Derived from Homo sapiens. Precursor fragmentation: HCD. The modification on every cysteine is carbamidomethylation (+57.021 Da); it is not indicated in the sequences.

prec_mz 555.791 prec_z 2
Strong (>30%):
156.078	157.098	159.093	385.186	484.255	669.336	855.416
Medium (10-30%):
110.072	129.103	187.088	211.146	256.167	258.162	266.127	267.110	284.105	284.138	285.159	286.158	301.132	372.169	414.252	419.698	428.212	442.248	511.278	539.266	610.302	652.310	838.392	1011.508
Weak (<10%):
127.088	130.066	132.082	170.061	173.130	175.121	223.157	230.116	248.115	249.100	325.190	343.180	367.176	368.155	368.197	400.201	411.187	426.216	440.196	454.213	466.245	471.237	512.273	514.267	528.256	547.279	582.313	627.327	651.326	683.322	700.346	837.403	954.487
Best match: VGVWNAVTQH (confidence 99%)
Mods: none
Elemental formula: C50H75N15O14
Intensity explained: 84%
From protein: BTB/POZ domain-containing protein KCTD3 (KCTD3, Q9Y597)
Order not shown by the fragments: N5-A6
Fragment annotation: y_1+ = 156.078, y_2+ = 284.138, y_3+ = 385.186, y_4+ = 484.255, y_6+ = 669.336, y_7+ = 855.416, y_7++ = 428.212, y_8+ = 954.487, y_9+ = 1011.508, b_2+ = 157.098, b_3+ = 256.167, b_4+ = 442.248, b_6+ = 627.327, y_2-H2O+ = 266.127, y_2-NH3+ = 267.110, y_3-H2O+ = 367.176, y_4-H2O+ = 466.245, y_6-H2O+ = 651.326, y_6-NH3+ = 652.310, y_7-H2O+ = 837.403, y_7-NH3+ = 838.392, y_7-NH3++ = 419.698, b_5-NH3+ = 539.266, b_6-NH3+ = 610.302, a_2+ = 129.103, a_4+ = 414.252, prec-NH3++ = 547.279, internal-TQ = 230.116, internal-VW-CO = 258.162, internal-NAV = 285.159, internal-VW = 286.158, internal-WN = 301.132, internal-GVW = 343.180, internal-WNA = 372.169, internal-VWN = 400.201, internal-VWNA = 471.237, imm(H) = 110.072, imm(W) = 159.093